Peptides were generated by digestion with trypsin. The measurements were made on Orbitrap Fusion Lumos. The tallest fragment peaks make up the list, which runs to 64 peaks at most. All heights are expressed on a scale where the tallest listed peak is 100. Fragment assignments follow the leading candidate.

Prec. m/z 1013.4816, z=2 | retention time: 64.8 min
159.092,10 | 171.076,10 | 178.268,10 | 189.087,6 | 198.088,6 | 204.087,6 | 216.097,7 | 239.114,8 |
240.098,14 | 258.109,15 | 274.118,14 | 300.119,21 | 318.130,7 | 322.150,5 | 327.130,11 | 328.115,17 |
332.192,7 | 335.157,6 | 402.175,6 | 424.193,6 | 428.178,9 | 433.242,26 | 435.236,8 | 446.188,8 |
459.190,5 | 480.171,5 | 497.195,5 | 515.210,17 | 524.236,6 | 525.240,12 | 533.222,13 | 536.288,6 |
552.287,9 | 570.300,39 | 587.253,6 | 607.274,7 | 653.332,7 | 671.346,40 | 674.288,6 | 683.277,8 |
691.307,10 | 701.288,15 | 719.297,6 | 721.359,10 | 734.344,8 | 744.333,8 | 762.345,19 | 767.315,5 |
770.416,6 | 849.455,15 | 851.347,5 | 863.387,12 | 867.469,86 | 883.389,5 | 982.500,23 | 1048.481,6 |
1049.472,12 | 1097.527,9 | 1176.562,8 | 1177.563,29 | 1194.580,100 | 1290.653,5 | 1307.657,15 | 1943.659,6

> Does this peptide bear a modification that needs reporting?
No, there is none to report.

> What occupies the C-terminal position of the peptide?
Lysine [K].

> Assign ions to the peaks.
332.192 is y3+, 433.242 is y4+, 570.300 is y5+, 671.346 is y6+, 770.416 is y7+, 867.469 is y8+, 982.500 is y9+, 1097.527 is y10+, 1194.580 is y11+, 1307.657 is y12+, 189.087 is b2+, 318.130 is b3+, 446.188 is b4+, 533.222 is b5+, 719.297 is b6+, 552.287 is y5-H2O+, 653.332 is y6-H2O+, 849.455 is y8-H2O+, 1176.562 is y11-H2O+, 1177.563 is y11-NH3+, 171.076 is b2-H2O+, 300.119 is b3-H2O+, 428.178 is b4-H2O+, 515.210 is b5-H2O+, 701.288 is b6-H2O+, 691.307 is a6+, 198.088 is int QS-H2O, 216.097 is int QS, 239.114 is int TH, 240.098 is int EQ-H2O, 258.109 is int EQ, 274.118 is int SW, 328.115 is int PDD, 402.175 is int QSW, 424.193 is int HTGQ, 435.236 is int PVTH, 524.236 is int PDDPV, 159.092 is imm(W)

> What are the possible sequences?
  STEQSWIPDDPVTHTGQK: high, 99%

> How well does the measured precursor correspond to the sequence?
By calculation the m/z is 1013.4793, which means an error of +2.3 ppm.

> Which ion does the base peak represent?
m/z 1194.580 = y11+; the last 11 residues (PDDPVTHTGQK), charge 1+.

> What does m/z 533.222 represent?
That's b5+ at m/z 533.222, in other words the first 5 residues (STEQS), charge 1+.